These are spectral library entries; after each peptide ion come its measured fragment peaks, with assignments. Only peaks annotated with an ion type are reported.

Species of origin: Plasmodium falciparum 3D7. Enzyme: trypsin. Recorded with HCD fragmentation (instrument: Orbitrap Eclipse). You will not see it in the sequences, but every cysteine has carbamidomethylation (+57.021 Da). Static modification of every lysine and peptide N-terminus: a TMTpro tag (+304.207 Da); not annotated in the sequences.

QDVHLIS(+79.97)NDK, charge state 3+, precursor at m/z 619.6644
110.071 [92.7] "imm. H"
223.155 [5.3] "HL-CO internal"
237.134 [13.5] "VH internal"
251.150 [7.3] "HL internal"
305.214 [20.5] "tag ion"
350.218 [6.9] "VHL internal"
392.717 [63.3] "b4++"
433.273 [9.0] "b1"
449.259 [12.1] "b5++"
451.320 [41.9] "y1"
488.293 [4.8] "y6-H3PO4++"
548.300 [93.6] "b2"
556.822 [6.7] "y7-H3PO4++"
566.347 [9.3] "y2"
587.006 [6.5] "precursor-H3PO4+++"
647.368 [100.0] "b3"
680.390 [6.2] "y3"
749.411 [20.4] "y4-H3PO4"
756.432 [6.5] "a4"
784.427 [19.9] "b4"
862.495 [28.2] "y5-H3PO4"
897.509 [4.4] "b5"
975.577 [11.5] "y6-H3PO4"
Confidence: 99%